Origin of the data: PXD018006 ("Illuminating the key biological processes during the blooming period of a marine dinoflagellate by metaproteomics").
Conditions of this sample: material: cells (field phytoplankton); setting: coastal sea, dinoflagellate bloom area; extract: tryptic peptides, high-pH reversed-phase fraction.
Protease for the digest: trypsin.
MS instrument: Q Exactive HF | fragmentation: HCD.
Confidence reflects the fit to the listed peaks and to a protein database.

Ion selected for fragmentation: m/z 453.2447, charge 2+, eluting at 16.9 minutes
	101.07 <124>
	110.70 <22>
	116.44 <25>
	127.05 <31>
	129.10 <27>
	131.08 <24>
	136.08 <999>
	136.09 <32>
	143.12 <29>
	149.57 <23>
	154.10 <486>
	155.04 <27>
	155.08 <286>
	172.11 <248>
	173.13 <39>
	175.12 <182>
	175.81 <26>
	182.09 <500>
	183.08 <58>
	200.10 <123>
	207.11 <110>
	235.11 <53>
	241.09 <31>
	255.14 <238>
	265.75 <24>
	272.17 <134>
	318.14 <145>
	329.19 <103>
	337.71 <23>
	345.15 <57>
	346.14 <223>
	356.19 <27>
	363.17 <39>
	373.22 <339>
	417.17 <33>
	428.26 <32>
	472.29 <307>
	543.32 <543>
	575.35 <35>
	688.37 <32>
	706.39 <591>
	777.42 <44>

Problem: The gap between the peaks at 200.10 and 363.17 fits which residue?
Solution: That is a gap of 163.07, so it matches tyrosine (Y) (residue mass 163.06).

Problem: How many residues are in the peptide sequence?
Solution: Residues: 8.

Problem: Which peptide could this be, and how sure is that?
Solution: QAYAVTPR
Reliability: high

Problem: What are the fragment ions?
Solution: 175.12 y1 +R; 272.17 y2 +P; 373.22 y3 +T; 472.29 y4 +V; 543.32 y5 +A; 706.39 y6 +Y; 777.42 y7 +A; 200.10 b2 +QA; 363.17 b3 +Y; 255.14 y2-NH3; 356.19 y3-NH3; 688.37 y6-H2O; 182.09 b2-H2O; 183.08 b2-NH3; 345.15 b3-H2O; 346.14 b3-NH3; 417.17 b4-NH3; 101.07 a1; 172.11 a2; 207.11 int(AY-CO); 235.11 int(AY); 136.08 imm. Y

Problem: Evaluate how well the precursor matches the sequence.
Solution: Expected m/z 453.2456; deviation -2.0 ppm.

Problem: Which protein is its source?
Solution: Large ribosomal subunit protein uL4 C-terminal domain-containing protein (PCOR1329_LOCUS70599, A0ABN9WXH7, Prorocentrum cordatum), residues 51 to 58; number of other genes with the same peptide: 2.

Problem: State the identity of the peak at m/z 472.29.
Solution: The signal at m/z 472.29 is annotated y4: the last 4 residues (VTPR), charge 1+.